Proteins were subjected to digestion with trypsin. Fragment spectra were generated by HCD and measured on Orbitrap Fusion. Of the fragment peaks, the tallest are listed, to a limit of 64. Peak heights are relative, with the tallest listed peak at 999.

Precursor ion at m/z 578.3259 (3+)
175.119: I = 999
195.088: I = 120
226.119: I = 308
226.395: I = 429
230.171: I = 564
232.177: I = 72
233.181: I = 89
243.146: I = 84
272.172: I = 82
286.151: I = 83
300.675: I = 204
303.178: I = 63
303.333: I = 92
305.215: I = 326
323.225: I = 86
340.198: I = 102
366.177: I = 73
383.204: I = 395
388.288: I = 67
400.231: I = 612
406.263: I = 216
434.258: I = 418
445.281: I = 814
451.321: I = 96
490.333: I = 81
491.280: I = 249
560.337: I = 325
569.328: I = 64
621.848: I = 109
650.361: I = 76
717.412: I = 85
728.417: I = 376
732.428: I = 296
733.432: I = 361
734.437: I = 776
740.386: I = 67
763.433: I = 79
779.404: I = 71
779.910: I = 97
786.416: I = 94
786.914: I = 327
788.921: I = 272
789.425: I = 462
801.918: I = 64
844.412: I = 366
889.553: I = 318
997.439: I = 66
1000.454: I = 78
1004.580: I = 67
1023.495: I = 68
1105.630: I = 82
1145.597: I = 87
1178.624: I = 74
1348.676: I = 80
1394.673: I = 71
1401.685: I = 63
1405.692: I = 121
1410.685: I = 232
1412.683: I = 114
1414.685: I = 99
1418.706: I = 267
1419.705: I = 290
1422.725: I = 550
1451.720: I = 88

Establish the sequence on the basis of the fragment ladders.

The neutral mass is 1731.956 Da for the 3+ precursor at m/z 578.3259.

We read the y series from the C-terminus, starting from water plus a proton (19.018):
y1 175.119: +156.101 = R
y2 303.178: +128.059 = Q
y3 400.231: +97.053 = P
y5 889.553: +489.322 = perhaps G + K(+304.21) (order unknown)
y6 1004.580: +115.027 = D
y7 1105.630: +101.050 = T
What remains between the final y ion and the whole peptide (MH+)? 627.33 = perhaps H + W, after taking off the terminal +304.21 (order unknown)

b ladder from the N-terminus, baseline proton = 1.007:
b1 434.258: +433.251 = E with the terminal +304.21
b2 491.280: +57.022 = G
b 844.412: +353.132 = a gap of unknown composition

Between the cleavages of b 491.280 and y 1105.630, by the precursor mass: 137.06 = H

From these steps alone: (+304.21)-EGHTD(489.322 Da)PQR.

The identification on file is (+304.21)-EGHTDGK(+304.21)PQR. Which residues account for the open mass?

GK(+304.21) accounts for the 489.322 gap (calc. 489.324).
Whole peptide: calculated 1731.951 Da, measured 1731.956.

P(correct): 0.99
Fragment matches:
y(1) 175.12
y(2) 303.18
y(3) 400.23
y(5) 889.55
y(5)^2 445.28
y(6) 1004.58
y(7) 1105.63
y(8)^2 621.85
y(9)^2 650.36
b(1) 434.26
b(2) 491.28
b(5) 844.41
y(2)-17 286.15
y(3)-17 383.20
a(1) 406.26
cleaved tag 305.22